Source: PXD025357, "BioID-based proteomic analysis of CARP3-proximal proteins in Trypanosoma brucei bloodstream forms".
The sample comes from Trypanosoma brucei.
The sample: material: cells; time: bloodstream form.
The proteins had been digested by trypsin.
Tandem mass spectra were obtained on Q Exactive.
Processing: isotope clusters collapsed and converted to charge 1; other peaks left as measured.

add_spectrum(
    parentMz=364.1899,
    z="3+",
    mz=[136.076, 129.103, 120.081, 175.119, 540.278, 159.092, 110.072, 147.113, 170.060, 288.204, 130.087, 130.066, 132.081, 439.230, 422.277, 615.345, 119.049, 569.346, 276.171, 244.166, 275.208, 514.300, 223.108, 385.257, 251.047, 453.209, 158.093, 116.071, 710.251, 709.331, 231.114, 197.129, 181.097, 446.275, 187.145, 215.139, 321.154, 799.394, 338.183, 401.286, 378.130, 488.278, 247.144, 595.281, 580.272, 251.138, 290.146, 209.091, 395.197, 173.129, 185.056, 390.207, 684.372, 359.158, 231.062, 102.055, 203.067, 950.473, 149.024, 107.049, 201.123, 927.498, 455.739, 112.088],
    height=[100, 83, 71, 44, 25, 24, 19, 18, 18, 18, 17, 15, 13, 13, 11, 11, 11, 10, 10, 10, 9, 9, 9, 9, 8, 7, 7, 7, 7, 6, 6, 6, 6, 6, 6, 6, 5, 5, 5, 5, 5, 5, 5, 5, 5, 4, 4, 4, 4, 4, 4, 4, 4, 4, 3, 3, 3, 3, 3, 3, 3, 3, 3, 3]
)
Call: YKDDFFKK, firm, 99%
Elemental formula: C53H75N11O14
Error: -1.5 ppm
Intensity explained: 45%
Bonds covered: 7 of 7
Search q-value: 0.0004
Order taken from the database: none
Interpreted peaks: 120.081: Imm-F, 129.103: y1-H2O, 130.087: y1-NH3, 136.076: Imm-Y, 147.113: y1, 275.208: y2, 359.158: int KDD, 378.130: int DDF, 422.277: y3, 455.739: y7-NH3²⁺, 569.346: y4, 684.372: y5, 799.394: y6, 927.498: y7